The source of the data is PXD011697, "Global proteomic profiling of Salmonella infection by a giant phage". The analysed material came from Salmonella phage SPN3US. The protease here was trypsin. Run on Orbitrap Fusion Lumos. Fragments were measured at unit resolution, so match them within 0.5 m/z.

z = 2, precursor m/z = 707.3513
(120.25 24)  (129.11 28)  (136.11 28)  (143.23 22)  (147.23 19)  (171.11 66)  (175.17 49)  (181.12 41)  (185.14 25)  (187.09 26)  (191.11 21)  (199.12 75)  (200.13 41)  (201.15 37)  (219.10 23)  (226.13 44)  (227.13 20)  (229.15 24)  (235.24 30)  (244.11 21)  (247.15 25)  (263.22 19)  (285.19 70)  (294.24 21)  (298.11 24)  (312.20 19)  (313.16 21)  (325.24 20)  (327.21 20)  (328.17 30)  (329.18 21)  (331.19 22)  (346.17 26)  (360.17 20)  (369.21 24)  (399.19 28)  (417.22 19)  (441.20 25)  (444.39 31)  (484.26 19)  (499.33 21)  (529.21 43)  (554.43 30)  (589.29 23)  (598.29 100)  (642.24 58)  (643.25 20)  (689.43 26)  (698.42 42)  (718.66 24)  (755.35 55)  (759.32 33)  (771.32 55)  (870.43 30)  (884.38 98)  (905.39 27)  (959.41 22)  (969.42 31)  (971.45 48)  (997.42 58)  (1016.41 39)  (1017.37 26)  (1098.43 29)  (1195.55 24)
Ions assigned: 175.17 y1 +R; 312.20 y2 +H; 369.21 y3 +G; 529.21 y4 +C(+57.02); 642.24 y5 +L; 755.35 y6 +L; 884.38 y7 +E; 997.42 y8 +I; 499.33 y8^2; 1098.43 y9 +T; 1195.55 y10 +P; 598.29 y10^2; 219.10 b2 +MS; 417.22 b4 +PT; 298.11 b3-H2O; 399.19 b4-H2O; 191.11 a2; 698.42 prec-H2O^2; 643.25 y5 iso1
Peptide: MSPTIELLC(+57.02)GHR - very high, 99%
Modifications: carbamidomethylation on C9
Calculated mass: 1412.6904 Da
Precursor mass error: -1.7 ppm
Explained intensity: 35%
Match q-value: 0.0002
Residues whose order the peaks leave open: M1-S2